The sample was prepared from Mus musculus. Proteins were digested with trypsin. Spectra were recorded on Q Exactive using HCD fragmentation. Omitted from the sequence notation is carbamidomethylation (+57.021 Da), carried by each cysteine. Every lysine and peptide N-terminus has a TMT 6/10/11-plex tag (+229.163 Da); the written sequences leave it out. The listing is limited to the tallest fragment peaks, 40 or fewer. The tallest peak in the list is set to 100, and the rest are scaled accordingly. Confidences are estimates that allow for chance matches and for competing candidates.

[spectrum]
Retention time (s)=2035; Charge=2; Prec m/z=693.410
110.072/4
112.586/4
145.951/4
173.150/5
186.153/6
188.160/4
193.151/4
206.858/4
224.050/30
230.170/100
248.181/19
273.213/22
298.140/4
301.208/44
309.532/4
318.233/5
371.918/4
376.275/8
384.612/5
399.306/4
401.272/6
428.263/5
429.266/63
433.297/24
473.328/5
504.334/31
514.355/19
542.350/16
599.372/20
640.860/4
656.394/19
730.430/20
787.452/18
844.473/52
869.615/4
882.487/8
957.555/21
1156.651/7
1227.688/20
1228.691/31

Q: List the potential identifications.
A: AQIGGPEAGK (prob. 0.99)

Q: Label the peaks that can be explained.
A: 230.17 is intact tag, 273.21 is a1, 298.14 is int. PEA, 301.21 is b1, 376.28 is y1, 401.27 is a2, 429.27 is b2, 433.30 is y2, 504.33 is y3, 514.36 is a3, 542.35 is b3, 599.37 is b4, 656.39 is b5, 730.43 is y5, 787.45 is y6, 844.47 is y7, 882.49 is b7, 957.56 is y8